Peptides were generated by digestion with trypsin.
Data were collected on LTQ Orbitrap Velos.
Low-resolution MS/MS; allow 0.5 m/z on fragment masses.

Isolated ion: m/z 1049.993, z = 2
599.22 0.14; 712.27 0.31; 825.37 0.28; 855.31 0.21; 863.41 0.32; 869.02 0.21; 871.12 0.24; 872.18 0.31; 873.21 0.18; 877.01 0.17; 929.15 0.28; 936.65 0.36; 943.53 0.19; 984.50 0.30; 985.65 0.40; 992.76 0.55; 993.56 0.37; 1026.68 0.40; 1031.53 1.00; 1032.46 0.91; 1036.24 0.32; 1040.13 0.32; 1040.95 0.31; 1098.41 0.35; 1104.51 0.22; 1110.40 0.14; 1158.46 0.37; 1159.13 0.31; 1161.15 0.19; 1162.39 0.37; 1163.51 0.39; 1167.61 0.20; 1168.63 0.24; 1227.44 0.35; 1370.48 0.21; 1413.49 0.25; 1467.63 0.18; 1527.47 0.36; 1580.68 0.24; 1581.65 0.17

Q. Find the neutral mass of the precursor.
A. That works out to 2097.971 Da: (m/z − 1.00728) × 2.

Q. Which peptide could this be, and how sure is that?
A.
1. QSDQINWESWLLEDSSR[+6.0201] - near certain

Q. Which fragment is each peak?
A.
599.22 y5
712.27 y6
825.37 y7
1098.41 y9
1227.44 y10
1413.49 y11
1527.47 y12
872.18 b7
855.31 b7-NH3
1370.48 b11-NH3
873.21 b7+i

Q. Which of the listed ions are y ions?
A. y5, y6, y7, y9, y10, y11 and y12.

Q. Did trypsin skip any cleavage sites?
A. None present.

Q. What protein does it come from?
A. Nuclear pore complex protein Nup214 (NUP214, P35658), residues 332 to 348.

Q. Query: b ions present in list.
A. b7.